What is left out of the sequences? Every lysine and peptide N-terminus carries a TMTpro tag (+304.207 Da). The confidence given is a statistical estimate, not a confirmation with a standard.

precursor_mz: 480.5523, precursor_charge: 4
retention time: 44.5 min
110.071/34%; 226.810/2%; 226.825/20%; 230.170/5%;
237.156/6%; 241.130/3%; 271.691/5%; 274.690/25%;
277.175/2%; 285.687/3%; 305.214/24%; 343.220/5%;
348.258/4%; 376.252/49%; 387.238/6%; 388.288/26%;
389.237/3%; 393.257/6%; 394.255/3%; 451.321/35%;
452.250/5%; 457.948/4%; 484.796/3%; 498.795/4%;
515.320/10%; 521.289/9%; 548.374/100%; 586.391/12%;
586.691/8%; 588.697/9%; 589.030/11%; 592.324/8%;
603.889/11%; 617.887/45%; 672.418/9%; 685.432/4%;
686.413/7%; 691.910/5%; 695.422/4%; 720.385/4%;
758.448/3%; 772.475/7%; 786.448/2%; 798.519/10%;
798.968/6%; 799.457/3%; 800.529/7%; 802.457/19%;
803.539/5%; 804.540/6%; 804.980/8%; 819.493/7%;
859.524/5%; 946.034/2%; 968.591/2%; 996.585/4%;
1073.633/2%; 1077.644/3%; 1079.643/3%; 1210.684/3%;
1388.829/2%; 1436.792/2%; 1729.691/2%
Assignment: APLTDKHPK
ID confidence: 99%
Chemical formula: C69[13C]21H150N16[15N]6O22
Theoretical neutral mass: 1918.1822 Da
Mass error: -1.1 ppm
Intensity explained: 61%
Bond coverage: 6 of 8
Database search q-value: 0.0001
From protein: Osmotically inducible protein OsmC (B9G79_12995, A0A1Z3NAB4)
Explained peaks: 451.321 (y1) | 548.374 (y2) | 274.690 (y2++) | 685.432 (y3) | 343.220 (y3++) | 772.475 (y8++) | 515.320 (y8+++) | 376.252 (b1) | 586.391 (b3) | 802.457 (b5) | 617.887 (b6++) | 686.413 (b7++) | 457.948 (b7+++) | 348.258 (a1) | 786.448 (int TDKH) | 859.524 (int PLTDK) | 996.585 (int PLTDKH) | 110.071 (H immonium) | 305.214 (tag ion)

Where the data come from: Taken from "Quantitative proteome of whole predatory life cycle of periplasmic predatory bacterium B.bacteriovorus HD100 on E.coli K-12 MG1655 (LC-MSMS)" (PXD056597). Organism of origin: Bdellovibrio bacteriovorus HD100. Recorded for this sample: strain: HD100 and K-12 MG1655; material: cell pellet; genotype: wild type; medium: Ca/HEPES buffer. Proteins were subjected to digestion with trypsin. Which instrument? Orbitrap Fusion Lumos.